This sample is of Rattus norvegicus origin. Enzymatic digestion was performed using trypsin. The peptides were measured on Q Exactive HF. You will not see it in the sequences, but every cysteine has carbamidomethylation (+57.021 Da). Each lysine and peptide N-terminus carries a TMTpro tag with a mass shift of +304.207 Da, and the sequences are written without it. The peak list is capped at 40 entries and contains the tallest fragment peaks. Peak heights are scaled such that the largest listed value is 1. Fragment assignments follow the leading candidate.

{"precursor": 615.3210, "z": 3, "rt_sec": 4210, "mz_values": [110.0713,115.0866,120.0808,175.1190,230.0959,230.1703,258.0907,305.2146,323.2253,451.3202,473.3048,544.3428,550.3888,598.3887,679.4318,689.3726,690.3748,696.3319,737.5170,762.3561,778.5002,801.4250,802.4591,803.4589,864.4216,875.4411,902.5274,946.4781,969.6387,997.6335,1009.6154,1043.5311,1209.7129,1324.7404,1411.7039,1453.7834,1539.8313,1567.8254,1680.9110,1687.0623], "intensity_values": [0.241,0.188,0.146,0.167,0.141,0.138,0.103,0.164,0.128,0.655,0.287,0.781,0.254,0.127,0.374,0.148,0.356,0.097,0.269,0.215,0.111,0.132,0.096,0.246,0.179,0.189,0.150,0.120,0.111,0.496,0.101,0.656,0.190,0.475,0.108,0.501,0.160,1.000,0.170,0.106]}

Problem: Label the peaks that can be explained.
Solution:
175.1190	y1
305.2146	cleaved tag
473.3048	b2
544.3428	b3
762.3561	y6
801.4250	b5
875.4411	y7
946.4781	y8
1043.5311	y9

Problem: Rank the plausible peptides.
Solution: PAAPCPALCLQADR
Match probability: 99%